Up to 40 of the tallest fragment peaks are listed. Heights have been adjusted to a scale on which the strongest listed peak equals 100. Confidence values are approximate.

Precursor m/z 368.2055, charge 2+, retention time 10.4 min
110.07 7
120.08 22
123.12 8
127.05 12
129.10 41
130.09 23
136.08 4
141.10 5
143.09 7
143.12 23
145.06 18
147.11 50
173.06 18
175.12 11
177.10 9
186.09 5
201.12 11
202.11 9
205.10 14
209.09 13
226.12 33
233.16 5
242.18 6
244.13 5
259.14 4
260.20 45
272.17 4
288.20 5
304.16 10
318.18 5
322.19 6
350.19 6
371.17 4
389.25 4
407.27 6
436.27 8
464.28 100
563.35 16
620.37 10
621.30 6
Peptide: DGVGFIK - firm, 99%
Mods: none; Theoretical neutral mass: 734.3963 Da; Mass error: +0.2 ppm; Explained intensity: 67%; From protein: Autophagy-related protein 27 (DDB_G0279059, Q54XB6); Location: 231-237; Protein's organism: Dictyostelium discoideum; Order not shown by the fragments: none
Fragment annotation:
* 147.11 = y1
* 260.20 = y2
* 407.27 = y3
* 464.28 = y4
* 563.35 = y5
* 620.37 = y6
* 173.06 = b2
* 129.10 = y1-H2O
* 130.09 = y1-NH3
* 242.18 = y2-H2O
* 389.25 = y3-H2O
* 145.06 = a2
* 244.13 = a3
* 177.10 = GF-CO internal
* 205.10 = GF internal
* 304.16 = VGF internal
* 318.18 = GFI internal
* 120.08 = imm F

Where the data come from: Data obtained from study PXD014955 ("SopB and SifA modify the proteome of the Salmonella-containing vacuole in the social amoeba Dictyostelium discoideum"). Organisms in this study: Dictyostelium discoideum and Salmonella enterica subsp. enterica serovar Typhimurium str. 14028S. Experimental condition: fraction: gel slice 7. The protease used was trypsin. Which instrument and fragmentation? Q Exactive and HCD.